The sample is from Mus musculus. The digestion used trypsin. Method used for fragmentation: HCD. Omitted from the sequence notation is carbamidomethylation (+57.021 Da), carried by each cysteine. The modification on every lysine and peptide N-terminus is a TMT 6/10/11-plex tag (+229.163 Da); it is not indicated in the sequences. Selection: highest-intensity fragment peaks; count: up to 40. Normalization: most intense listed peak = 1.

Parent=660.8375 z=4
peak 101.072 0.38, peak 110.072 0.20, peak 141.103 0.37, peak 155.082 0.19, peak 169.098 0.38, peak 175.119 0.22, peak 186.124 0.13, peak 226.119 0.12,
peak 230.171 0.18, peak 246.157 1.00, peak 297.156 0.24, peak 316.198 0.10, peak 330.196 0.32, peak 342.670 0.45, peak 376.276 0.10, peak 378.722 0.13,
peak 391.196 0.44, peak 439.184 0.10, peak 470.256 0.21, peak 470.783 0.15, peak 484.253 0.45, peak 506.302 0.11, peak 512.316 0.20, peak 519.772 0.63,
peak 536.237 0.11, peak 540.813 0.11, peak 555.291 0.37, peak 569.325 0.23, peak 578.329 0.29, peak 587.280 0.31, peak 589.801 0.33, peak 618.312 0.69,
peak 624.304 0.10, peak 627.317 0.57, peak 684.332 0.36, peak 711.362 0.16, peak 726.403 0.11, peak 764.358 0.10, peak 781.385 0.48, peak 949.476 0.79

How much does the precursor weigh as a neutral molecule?
2639.321 Da, obtained as 4 × (m/z − 1.00728).

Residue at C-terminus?
Arginine [R].

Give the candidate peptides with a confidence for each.
RGS[Phospho]FPLAASGPAQAAPAPPPEDAR
Estimated confidence: 0.99

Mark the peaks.
immonium Q at 101.072, PA-CO internal at 141.103, GP internal at 155.082, PA internal at 169.098, y1 at 175.119, GPA internal at 226.119, cleaved tag at 230.171, y2 at 246.157, PAQ internal at 297.156, b4-H3PO4++ at 330.196, y6++ at 342.670, b5-H3PO4++ at 378.722, y7++ at 391.196, PPED internal at 439.184, b7-H3PO4++ at 470.783, b6++ at 484.253, b8-H3PO4++ at 506.302, b3-H3PO4 at 512.316, b7++ at 519.772, PPPED internal at 536.237, b8++ at 555.291, b10-H3PO4++ at 578.329, y5 at 587.280, b9-H2O++ at 589.801, b10-H2O++ at 618.312, b10++ at 627.317, y6 at 684.332, b12++ at 711.362, b13-H3PO4++ at 726.403, y7-NH3 at 764.358, y7 at 781.385, y9 at 949.476

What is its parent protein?
Polyisoprenoid diphosphate/phosphate phosphohydrolase PLPP6 (Plpp6, Q9D4F2), residues 65 to 88.

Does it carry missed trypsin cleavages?
1: after R1.

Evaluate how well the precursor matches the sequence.
The calculated value is m/z 660.8338, and the resulting error is +5.6 ppm.